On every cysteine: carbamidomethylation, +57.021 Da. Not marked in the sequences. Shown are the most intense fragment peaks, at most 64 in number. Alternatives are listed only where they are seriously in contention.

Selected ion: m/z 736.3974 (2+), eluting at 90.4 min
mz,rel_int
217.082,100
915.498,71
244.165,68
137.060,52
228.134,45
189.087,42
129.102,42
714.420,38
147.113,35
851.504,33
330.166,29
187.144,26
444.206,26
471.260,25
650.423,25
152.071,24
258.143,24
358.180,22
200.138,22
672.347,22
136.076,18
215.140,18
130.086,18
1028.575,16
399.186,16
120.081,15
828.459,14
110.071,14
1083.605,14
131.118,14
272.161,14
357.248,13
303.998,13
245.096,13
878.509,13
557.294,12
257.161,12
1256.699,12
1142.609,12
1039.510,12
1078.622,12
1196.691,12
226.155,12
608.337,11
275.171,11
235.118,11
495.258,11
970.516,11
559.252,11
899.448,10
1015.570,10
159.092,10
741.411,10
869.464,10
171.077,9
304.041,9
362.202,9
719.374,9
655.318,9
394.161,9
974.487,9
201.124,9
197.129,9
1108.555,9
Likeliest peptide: SELNISNPM(+15.99)LLPK - near certain, 99%
Elemental formula: C64H110N16O21S
Intensity explained: 49%
Bonds covered: 9 of 12
Measured neutral mass: 1470.780 Da
Marked peaks: {"129.102": "y1-H2O", "130.086": "y1-NH3", "147.113": "y1", "189.087": "a2", "217.082": "b2", "226.155": "y2-H2O", "244.165": "y2", "330.166": "b3", "357.248": "y3", "358.180": "internal-PM(+15.99)L", "444.206": "b4", "471.260": "internal-PM(+15.99)LL", "557.294": "b5", "650.423": "y6-CH4SO", "714.420": "y6", "828.459": "y7", "915.498": "y8", "1028.575": "y9", "1078.622": "y10-CH4SO", "1142.609": "y10"}

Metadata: The sample comes from Helicobacter cinaedi CCUG 18818 = ATCC BAA-847. Recorded for this sample: strain: ATCC BAA-847. For digestion, trypsin was used. Acquisition was done on Q Exactive HF.